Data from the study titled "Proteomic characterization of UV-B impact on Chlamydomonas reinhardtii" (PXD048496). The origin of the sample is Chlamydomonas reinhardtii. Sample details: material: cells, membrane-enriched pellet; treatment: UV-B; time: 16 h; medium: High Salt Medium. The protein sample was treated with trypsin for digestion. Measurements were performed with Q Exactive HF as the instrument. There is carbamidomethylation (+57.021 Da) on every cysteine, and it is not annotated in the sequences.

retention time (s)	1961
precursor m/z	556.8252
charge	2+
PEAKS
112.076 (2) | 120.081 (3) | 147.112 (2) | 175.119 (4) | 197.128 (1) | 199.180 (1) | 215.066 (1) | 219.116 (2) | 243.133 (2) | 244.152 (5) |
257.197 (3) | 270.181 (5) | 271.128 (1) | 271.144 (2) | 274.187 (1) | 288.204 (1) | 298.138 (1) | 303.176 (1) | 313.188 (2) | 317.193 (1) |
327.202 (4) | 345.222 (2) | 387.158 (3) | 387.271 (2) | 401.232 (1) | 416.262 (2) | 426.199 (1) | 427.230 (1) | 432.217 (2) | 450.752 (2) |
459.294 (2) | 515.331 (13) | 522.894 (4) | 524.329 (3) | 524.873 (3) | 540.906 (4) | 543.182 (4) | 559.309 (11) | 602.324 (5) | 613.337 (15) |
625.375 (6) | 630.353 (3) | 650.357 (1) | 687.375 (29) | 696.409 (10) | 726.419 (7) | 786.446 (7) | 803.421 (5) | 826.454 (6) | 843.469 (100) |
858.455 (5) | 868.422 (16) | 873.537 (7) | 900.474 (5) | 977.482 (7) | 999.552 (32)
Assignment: IK(fo)GVGDVLAGR (confidence 0.55) / (fo)-IKGVGDVLAGR (confidence 0.30)
Neutral mass: 1111.636 Da
Marked peaks (best match): 175.119: y1 | 303.176: y3 | 416.262: y4 | 515.331: y5 | 630.353: y6 | 687.375: y7 | 786.446: y8 | 843.469: y9 | 999.552: y10 | 270.181: b2 | 327.202: b3 | 613.337: y6-NH3 | 313.188: internal-K(fo)GV